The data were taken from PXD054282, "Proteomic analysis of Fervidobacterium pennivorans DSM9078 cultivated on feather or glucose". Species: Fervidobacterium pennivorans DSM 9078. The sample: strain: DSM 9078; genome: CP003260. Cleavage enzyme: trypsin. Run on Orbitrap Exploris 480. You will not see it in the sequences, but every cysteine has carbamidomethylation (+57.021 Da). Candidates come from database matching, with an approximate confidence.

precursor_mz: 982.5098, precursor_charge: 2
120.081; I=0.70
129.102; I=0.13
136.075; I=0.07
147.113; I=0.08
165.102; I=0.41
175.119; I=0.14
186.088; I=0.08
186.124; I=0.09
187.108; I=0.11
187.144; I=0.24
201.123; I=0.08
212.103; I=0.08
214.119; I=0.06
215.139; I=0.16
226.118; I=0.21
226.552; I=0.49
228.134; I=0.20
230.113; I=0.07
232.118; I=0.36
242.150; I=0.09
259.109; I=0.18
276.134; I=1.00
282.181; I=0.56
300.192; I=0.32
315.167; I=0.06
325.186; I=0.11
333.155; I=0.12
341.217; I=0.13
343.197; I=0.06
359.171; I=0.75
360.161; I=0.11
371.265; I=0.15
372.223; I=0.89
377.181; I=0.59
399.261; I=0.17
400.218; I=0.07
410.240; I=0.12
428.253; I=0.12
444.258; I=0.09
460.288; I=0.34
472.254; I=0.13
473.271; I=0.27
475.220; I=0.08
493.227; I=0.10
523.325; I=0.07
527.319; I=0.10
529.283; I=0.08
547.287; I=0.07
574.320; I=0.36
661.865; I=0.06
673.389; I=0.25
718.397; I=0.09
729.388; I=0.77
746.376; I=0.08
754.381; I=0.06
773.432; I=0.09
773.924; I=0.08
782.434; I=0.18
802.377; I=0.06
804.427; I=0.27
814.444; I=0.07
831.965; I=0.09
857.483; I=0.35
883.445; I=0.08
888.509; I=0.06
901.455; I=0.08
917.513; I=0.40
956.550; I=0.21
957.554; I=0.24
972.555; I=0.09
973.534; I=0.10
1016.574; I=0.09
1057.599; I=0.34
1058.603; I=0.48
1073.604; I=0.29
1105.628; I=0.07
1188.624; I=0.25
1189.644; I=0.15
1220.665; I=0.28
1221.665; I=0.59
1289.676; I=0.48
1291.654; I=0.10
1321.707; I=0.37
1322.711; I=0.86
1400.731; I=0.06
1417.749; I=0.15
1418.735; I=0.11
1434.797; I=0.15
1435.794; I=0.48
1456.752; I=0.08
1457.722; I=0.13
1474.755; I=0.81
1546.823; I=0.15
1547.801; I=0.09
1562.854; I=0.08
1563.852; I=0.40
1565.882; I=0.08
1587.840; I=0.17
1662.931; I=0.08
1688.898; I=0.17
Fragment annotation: [(147.113, "y1"), (372.223, "y3"), (473.271, "y4"), (574.320, "y5"), (673.389, "y6"), (804.427, "y7"), (917.513, "y8"), (1016.574, "y9"), (1073.604, "y10"), (1188.624, "y11"), (1289.676, "y12"), (1474.755, "y14"), (1587.840, "y15"), (1688.898, "y16"), (276.134, "b2"), (377.181, "b3"), (547.287, "b5"), (129.102, "y1-H2O"), (1456.752, "y14-H2O"), (1457.722, "y14-NH3"), (259.109, "b2-NH3"), (359.171, "b3-H2O"), (472.254, "b4-H2O"), (325.186, "internal-QTI-H2O"), (343.197, "internal-QTI"), (400.218, "internal-QTIG"), (120.081, "immonium F")]
First choice: FQTIGQTDGVLMVTTPQK, probability 99%
Precursor mass error: -1.7 ppm; Explained intensity: 39%; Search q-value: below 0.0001; From protein: Iron-sulfur cluster carrier protein (Ferpe_0461, H9UAQ7); Protein's organism: Fervidobacterium pennivorans; Stretches of unproven order: F1-Q2, P16-Q17